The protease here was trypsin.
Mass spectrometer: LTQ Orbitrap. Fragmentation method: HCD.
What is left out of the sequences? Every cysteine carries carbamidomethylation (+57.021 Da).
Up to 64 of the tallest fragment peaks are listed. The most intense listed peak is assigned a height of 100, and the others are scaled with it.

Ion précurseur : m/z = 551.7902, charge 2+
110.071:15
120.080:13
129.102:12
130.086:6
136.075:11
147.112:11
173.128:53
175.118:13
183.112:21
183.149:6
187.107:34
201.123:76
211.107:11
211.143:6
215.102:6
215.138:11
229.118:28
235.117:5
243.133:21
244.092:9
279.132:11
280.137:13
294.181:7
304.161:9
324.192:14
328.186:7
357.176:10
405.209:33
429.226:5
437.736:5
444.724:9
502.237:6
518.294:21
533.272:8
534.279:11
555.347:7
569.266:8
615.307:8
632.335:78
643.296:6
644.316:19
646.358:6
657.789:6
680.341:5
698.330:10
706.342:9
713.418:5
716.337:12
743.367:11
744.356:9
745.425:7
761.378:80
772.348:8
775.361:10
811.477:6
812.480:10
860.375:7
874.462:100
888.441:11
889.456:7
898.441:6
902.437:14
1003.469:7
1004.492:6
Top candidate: EVLENLTER - near certain
Chemical formula: C46H79N13O18; Calculated monoisotopic mass: 1101.5666 Da; Backbone bonds with an ion: 7 of 8; Residues the ladder does not order: E1-V2
Marked peaks:
y7+	874.462
y6+	761.378
y5+	632.335
a2+	201.123
y3+	405.209
b2+	229.118
y4+	518.294
internal LE	243.133
b3-H2O+	324.192
y1+	175.118
b2-H2O+	211.107
internal LT	215.138
y6-H2O+	743.367
internal LEN	357.176
y6-NH3+	744.356
y2+	304.161
internal EN	244.092
y5-NH3+	615.307
y7++	437.736
y7-NH3++	429.226